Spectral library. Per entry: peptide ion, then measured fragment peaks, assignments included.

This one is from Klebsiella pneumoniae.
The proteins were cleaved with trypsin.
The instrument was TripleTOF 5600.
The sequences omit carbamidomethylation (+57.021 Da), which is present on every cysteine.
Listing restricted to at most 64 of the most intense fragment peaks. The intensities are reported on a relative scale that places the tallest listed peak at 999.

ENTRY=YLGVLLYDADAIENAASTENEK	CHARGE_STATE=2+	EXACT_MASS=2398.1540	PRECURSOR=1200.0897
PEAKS
* 175.119 -> 87
* 185.165 -> 110
* 186.087 -> 114
* 201.124 -> 85
* 212.104 -> 84
* 213.159 -> 90
* 225.160 -> 99
* 227.174 -> 139
* 240.098 -> 96
* 244.092 -> 175
* 246.242 -> 105
* 249.160 -> 999 [a2]
* 263.140 -> 92
* 270.182 -> 708 [int(LGV)]
* 277.154 -> 895 [b2]
* 284.195 -> 98
* 289.159 -> 193
* 299.138 -> 457
* 311.122 -> 167
* 312.048 -> 432
* 320.159 -> 109
* 327.132 -> 522
* 330.060 -> 979
* 334.176 -> 928 [b3]
* 341.107 -> 110
* 355.270 -> 152
* 383.264 -> 117 [int(LGVL)]
* 388.223 -> 408
* 390.194 -> 136 [y3]
* 402.239 -> 131
* 405.250 -> 511 [a4]
* 410.026 -> 162
* 426.202 -> 163
* 428.036 -> 578
* 433.244 -> 495 [b4]
* 444.286 -> 114
* 501.307 -> 539
* 505.202 -> 115
* 507.998 -> 196
* 518.335 -> 416 [a5]
* 519.241 -> 120 [y4]
* 520.242 -> 130
* 546.329 -> 214 [b5]
* 707.317 -> 551 [y6]
* 778.355 -> 317 [y7]
* 963.435 -> 210 [y9]
* 1092.471 -> 584 [y10]
* 1093.490 -> 161
* 1205.563 -> 188 [y11]
* 1258.616 -> 193
* 1379.726 -> 182
* 1392.643 -> 165
* 1578.671 -> 179
Chance of being right: 99%